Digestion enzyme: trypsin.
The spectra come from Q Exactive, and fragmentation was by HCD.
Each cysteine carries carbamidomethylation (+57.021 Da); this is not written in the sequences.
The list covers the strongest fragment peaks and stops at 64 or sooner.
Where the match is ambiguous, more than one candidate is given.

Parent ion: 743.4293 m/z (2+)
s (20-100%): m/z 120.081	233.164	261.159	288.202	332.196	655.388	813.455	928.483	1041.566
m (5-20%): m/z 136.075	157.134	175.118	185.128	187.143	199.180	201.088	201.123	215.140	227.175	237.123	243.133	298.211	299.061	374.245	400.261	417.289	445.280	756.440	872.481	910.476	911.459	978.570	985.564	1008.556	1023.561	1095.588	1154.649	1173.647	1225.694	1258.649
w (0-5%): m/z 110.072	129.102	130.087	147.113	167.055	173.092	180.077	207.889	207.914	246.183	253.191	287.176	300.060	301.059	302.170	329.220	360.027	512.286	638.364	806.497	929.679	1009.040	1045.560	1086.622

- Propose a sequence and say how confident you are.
  FLALLN[Deamidated]GTPNGVIR (confidence 0.99)

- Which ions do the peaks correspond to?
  {"y1": 175.118, "y2": 288.202, "y6": 655.388, "y7": 756.440, "y8": 813.455, "y9": 928.483, "y10": 1041.566, "y11": 1154.649, "y12": 1225.694, "b2": 261.159, "b3": 332.196, "b4": 445.280, "y6-NH3": 638.364, "y9-H2O": 910.476, "y9-NH3": 911.459, "y10-H2O": 1023.561, "y10-H2O(2+)": 512.286, "a2": 233.164, "a4": 417.289, "internal LA-CO": 157.134, "internal LA": 185.128, "internal LL-CO": 199.180, "internal LL": 227.175, "internal LAL": 298.211, "imm. F": 120.081}

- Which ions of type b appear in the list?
  b2, b3 and b4.

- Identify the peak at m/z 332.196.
  m/z 332.196, ion b3, the first 3 residues (FLA), charge 1+.

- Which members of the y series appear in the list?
  y1, y2, y6, y7, y8, y9, y10, y11 and y12.